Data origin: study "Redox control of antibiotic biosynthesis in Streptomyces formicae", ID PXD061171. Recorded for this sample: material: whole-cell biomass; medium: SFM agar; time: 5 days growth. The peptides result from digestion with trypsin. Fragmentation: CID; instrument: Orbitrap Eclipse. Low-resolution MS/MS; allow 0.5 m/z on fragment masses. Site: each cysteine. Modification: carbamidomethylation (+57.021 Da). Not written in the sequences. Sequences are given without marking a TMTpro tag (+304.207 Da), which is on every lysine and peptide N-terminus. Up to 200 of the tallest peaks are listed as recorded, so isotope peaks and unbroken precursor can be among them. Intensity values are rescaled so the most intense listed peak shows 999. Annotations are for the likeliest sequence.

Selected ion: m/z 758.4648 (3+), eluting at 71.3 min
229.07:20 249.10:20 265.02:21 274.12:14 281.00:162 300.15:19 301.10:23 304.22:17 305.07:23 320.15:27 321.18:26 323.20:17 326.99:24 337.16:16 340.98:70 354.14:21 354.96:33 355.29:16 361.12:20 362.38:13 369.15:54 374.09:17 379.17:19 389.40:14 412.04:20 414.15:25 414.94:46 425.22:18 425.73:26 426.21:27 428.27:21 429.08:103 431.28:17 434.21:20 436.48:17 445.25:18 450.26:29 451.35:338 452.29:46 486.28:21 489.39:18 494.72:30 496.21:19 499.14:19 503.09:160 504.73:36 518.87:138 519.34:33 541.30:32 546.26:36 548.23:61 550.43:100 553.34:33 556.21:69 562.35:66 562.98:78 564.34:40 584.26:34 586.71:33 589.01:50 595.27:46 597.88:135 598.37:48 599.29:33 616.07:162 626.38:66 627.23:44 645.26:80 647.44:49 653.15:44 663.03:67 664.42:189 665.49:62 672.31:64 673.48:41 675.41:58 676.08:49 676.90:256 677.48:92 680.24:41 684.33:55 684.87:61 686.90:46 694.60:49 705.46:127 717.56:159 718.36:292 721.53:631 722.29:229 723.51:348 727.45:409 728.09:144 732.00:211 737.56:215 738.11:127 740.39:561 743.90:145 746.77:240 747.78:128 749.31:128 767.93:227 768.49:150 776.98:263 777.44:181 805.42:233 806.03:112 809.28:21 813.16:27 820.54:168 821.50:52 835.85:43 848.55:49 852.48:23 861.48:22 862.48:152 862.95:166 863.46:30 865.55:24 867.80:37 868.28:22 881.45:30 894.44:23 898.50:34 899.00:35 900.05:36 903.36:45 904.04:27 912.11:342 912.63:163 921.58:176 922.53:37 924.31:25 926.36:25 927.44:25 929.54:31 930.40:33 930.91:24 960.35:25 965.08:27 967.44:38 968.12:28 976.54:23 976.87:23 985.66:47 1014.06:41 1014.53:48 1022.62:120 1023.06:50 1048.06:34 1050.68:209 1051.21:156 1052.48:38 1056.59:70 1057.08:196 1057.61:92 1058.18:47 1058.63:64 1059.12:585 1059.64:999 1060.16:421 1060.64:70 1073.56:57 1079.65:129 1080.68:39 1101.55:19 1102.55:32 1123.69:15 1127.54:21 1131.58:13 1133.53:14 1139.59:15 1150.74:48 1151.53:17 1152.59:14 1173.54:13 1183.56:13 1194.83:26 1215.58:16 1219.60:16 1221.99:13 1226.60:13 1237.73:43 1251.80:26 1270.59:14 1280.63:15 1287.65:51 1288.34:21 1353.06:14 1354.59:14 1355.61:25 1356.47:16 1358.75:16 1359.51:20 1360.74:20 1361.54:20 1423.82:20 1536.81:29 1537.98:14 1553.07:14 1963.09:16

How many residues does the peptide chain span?
13 residues.

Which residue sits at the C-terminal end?
Lysine [K].

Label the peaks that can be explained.
451.35: y1
550.43: y2
664.42: y3
721.53: y4
820.54: y5
921.58: y6
1022.62: y7
1079.65: y8
1150.74: y9
1237.73: y10
1423.82: y11
1536.81: y12
737.56: b1
518.87: b3++
1194.83: b5
597.88: b5++
1251.80: b6
626.38: b6++
676.90: b7++
727.45: b8++
776.98: b9++
805.42: b10++
862.95: b11++
912.11: b12++
647.44: y3-NH3
718.36: b8-H2O++
767.93: b9-H2O++
665.49: y3 isotope
821.50: y5 isotope
922.53: y6 isotope
1080.68: y8 isotope
1537.98: y12 isotope

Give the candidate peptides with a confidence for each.
* KLWSAGTTVGNVK	99%